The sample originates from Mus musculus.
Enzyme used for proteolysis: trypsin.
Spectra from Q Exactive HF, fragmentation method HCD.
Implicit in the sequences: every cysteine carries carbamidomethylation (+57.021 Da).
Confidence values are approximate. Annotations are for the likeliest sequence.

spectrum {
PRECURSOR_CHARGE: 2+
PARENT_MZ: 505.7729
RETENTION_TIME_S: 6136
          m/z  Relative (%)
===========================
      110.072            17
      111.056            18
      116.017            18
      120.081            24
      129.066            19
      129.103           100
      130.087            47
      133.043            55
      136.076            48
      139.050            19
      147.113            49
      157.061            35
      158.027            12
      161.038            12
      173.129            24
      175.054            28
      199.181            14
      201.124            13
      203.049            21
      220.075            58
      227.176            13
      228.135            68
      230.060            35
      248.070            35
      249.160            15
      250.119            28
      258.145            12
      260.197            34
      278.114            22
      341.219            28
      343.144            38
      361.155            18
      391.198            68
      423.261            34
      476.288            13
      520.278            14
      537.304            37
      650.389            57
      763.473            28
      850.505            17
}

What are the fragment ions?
[(147.113, "y1 +K"), (260.197, "y2 +L"), (423.261, "y3 +Y"), (537.304, "y4 +N"), (650.389, "y5 +L"), (763.473, "y6 +I"), (850.505, "y7 +S"), (248.070, "b2 +CS"), (361.155, "b3 +I"), (129.103, "y1-H2O"), (130.087, "y1-NH3"), (520.278, "y4-NH3"), (230.060, "b2-H2O"), (343.144, "b3-H2O"), (133.043, "a1"), (220.075, "a2"), (173.129, "internal SI-CO"), (199.181, "internal IL-CO"), (201.124, "internal SI"), (227.176, "internal IL"), (228.135, "internal LN"), (250.119, "internal NY-CO"), (278.114, "internal NY"), (341.219, "internal ILN"), (391.198, "internal LNY"), (136.076, "immonium Y")]

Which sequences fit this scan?
CSILNYLK
Confidence: almost certain, 99%
Alternatives: nothing close

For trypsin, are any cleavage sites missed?
No, none.

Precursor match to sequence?
The expected m/z is 505.7706, making the error +4.5 ppm.

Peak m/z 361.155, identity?
Ion b3 is the peak at m/z 361.155: the first 3 residues (CSI), charge 1+.

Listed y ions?
y1, y2, y3, y4, y5, y6 and y7.